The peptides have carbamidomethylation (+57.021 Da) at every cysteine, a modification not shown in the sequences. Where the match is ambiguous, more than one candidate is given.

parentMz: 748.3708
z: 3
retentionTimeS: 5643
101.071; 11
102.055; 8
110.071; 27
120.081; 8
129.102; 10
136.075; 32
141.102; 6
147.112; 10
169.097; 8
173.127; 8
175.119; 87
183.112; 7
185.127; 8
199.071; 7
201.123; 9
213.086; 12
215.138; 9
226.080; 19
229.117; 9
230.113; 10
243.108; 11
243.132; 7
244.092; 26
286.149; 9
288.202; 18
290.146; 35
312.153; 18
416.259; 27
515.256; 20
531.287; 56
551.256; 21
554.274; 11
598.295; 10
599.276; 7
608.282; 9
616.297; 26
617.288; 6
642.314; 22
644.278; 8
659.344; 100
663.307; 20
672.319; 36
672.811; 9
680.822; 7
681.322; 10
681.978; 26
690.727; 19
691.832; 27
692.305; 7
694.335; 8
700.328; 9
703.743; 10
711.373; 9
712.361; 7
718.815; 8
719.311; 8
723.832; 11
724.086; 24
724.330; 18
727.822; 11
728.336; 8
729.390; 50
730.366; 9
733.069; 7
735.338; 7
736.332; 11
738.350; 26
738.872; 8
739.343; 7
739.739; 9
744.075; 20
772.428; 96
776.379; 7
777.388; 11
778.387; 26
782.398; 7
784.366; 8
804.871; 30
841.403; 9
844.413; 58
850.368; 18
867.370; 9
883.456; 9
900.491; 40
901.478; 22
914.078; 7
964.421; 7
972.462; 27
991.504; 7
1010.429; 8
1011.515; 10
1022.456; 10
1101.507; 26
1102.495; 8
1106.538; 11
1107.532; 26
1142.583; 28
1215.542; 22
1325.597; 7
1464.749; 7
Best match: ERTQTLDQENQQLQDQLR 99%
PTMs: none | Theoretical neutral mass: 2242.0938 Da | Precursor mass error: -1.4 ppm | Explained intensity: 57% | Cleavages seen: 15 of 17 | Source protein: Kinesin-like protein KIFC1 (KIFC1, Q9BW19) | Protein positions: 155-172 | Stretches of unproven order: E1-R2, T3-Q4
Labelled peaks: 175.119 (y1); 288.202 (y2); 416.259 (y3); 531.287 (y4); 659.344 (y5); 772.428 (y6); 900.491 (y7); 1142.583 (y9); 286.149 (b2); 515.256 (b4); 616.297 (b5); 729.390 (b6); 844.413 (b7); 972.462 (b8); 1101.507 (b9); 551.256 (b9++); 1215.542 (b10); 608.282 (b10++); 672.319 (b11++); 736.332 (b12++); 642.314 (y5-NH3); 883.456 (y7-NH3); 1011.515 (y8-NH3); 691.832 (y11-NH3++); 598.295 (b5-H2O); 599.276 (b5-NH3); 711.373 (b6-H2O); 712.361 (b6-NH3); 1325.597 (b11-H2O); 663.307 (b11-H2O++); 727.822 (b12-NH3++); 784.366 (b13-NH3++); 102.055 (a1); 201.123 (int LD-CO); 215.138 (int TL); 229.117 (int LD); 230.113 (int TQ); 243.108 (int NQ); 244.092 (int DQ); 101.071 (Q immonium)

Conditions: Material from Homo sapiens was analysed. Sample conditions: material: colorectal tissue, microdissected cells (FFPE); clinical group: cancer. Digestion was done with trypsin. Fragmentation by HCD.